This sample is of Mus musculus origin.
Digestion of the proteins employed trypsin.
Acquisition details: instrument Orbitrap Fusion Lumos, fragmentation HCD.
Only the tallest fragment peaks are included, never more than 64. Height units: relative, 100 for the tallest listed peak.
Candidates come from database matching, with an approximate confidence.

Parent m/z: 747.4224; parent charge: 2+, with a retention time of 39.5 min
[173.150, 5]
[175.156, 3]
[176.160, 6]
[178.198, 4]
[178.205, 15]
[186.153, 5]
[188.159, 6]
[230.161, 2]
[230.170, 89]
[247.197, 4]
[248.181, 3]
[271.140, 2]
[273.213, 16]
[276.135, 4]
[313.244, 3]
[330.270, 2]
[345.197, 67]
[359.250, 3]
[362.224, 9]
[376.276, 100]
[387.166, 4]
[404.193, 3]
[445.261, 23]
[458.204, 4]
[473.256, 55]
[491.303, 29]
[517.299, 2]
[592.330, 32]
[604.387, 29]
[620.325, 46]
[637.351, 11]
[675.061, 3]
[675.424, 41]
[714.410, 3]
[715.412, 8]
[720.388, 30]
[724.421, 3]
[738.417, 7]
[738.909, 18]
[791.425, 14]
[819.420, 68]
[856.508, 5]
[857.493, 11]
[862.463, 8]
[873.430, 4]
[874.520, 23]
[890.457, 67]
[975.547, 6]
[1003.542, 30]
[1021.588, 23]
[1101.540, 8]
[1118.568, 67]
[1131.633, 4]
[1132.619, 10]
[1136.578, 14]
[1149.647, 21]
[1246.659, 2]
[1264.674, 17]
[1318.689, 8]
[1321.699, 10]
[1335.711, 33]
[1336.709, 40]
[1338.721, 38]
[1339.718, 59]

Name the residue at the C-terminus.
Lysine [K].

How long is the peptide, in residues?
The peptide has 9 residues.

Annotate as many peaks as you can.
{"tag ion": 230.170, "internal QAA": 271.140, "internal QF": 276.135, "b1": 345.197, "y1-NH3": 359.250, "y1": 376.276, "internal QFQ": 404.193, "a2": 445.261, "b2": 473.256, "y2": 491.303, "a3": 592.330, "y3": 604.387, "b3": 620.325, "y4": 675.424, "parent-H2O^2": 738.417, "parent-NH3^2": 738.909, "a5": 791.425, "b5": 819.420, "y6-H2O": 856.508, "y6-NH3": 857.493, "a6": 862.463, "b6-NH3": 873.430, "y6": 874.520, "b6": 890.457, "a7": 975.547, "b7": 1003.542, "y7": 1021.588, "b8-NH3": 1101.540, "b8": 1118.568, "y8-H2O": 1131.633, "y8-NH3": 1132.619, "y8": 1149.647}

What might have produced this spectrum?
#1 [TMT6plex]-DQFQAALDK[TMT6plex]: 99%